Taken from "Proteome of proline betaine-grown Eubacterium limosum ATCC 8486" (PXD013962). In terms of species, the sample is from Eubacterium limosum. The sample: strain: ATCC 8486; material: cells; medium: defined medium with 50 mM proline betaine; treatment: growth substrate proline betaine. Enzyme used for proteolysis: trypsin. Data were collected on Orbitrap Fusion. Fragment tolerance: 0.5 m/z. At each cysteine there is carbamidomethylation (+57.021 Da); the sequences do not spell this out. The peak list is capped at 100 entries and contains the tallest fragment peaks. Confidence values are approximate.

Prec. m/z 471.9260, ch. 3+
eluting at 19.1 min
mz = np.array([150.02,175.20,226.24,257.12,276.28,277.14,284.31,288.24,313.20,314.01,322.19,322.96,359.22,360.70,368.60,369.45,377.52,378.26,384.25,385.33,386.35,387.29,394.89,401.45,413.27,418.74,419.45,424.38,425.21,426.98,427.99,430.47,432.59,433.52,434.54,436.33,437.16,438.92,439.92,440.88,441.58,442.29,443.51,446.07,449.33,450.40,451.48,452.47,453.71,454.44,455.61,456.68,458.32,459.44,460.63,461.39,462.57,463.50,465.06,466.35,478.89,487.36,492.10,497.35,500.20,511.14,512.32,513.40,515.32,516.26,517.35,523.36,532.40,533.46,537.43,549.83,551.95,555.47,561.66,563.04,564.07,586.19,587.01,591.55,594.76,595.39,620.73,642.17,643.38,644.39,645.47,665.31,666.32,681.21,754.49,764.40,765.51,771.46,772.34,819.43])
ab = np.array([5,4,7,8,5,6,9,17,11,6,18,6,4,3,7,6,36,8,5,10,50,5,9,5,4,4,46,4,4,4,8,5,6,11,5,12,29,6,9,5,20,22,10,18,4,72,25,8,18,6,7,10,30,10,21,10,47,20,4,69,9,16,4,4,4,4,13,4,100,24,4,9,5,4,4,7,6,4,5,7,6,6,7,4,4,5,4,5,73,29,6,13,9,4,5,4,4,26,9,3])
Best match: KPSQAMQQGGIIR
Estimated confidence: secure
PTMs: none; Chemical formula: C59H104N20O18S; Backbone bonds with an ion: 8 of 12; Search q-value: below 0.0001; Protein's organism: Eubacterium limosum; Residues whose order the peaks leave open: K1-P2, M6-Q8, G10-I11
Explained peaks:
175.20 → y1
226.24 → b2
288.24 → y2
313.20 → b3
322.19 → y6^2 or b6^2
386.35 → b7^2 or y7^2
450.40 → b8^2
458.32 → y4
459.44 → y4 13C
466.35 → precursor-H2O^3
478.89 → b9^2
487.36 → y9^2
497.35 → y5-H2O
512.32 → b5
513.40 → b5 13C
515.32 → y5
516.26 → y5 13C
771.46 → y7 or b7